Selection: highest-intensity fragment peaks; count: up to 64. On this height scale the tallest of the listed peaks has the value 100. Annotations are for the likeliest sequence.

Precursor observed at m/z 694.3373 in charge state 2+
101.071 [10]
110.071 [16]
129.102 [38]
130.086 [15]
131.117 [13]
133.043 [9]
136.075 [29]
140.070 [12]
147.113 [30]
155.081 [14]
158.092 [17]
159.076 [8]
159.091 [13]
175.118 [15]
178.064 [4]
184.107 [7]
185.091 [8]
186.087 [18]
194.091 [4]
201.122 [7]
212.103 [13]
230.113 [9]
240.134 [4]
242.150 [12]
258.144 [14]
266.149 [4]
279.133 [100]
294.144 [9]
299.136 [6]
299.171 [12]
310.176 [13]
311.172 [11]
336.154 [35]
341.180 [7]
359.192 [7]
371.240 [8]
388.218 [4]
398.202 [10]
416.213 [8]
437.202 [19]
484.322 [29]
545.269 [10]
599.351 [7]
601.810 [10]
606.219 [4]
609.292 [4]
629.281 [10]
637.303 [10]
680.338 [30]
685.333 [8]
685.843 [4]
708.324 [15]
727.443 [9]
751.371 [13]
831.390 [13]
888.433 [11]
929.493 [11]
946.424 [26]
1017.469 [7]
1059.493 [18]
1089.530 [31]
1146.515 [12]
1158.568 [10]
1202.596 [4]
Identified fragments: a1+ at 101.071, y1-H2O+ at 129.102, y1-NH3+ at 130.086, y1+ at 147.113, b2-H2O+ at 212.103, b2+ at 230.113, b3-H2O+ at 311.172, prec-H2O++ at 685.333, y7+ at 831.390, y8+ at 946.424, y9+ at 1059.493, y10+ at 1158.568
Suggested sequence: QTVLDDNNNNLK, probability 90%
Formula: C56H94N18O23
Theoretical neutral mass: 1386.6739 Da
Explained intensity: 22%
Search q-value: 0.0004
Neutral mass: 1386.660 Da
Order taken from the database: Q1-T2, D6-L11

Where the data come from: Sample origin: Mytilus edulis. Recorded for this sample: material: digestive gland mitochondria; extract: phosphoprotein enrichment; treatment: hypoxia-reoxygenation (10 min anoxia, 15 min reoxygenation). The sample was digested using trypsin. The mass spectrometer used for acquisition was Q Exactive.